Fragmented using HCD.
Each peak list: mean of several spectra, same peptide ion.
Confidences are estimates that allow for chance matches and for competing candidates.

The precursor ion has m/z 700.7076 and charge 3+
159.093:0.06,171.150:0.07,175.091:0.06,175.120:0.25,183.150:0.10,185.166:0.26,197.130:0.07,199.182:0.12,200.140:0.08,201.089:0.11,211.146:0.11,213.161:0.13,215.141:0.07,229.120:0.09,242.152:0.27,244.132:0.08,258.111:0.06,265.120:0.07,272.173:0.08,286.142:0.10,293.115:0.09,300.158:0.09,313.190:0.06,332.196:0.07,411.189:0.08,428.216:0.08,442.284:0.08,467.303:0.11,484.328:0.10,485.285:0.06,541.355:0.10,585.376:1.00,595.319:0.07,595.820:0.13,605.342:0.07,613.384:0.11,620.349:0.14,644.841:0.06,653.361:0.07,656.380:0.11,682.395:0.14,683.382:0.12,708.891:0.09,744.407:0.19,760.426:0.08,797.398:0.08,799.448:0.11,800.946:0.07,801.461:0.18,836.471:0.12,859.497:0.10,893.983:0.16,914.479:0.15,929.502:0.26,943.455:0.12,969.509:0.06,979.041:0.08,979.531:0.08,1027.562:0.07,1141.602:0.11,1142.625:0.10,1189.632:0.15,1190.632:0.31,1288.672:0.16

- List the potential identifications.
  VVAD[Carboxy]AIAKFNIDADKVNPR (confident)

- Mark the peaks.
  y1+	175.120
y2+	272.173
y4+	485.285
y5+	613.384
y7+	799.448
y8+	914.479
y9+	1027.562
y10+	1141.602
y11+	1288.672
y11++	644.841
y12++	708.891
y13++	744.407
y14++	800.946
y15++	836.471
b4-H2O+	411.189
b6-H2O+	595.319
a2+	171.150
int IDA	300.158

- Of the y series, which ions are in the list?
  y1, y2, y4, y5, y7, y8, y9, y10, y11, y12, y13, y14 and y15.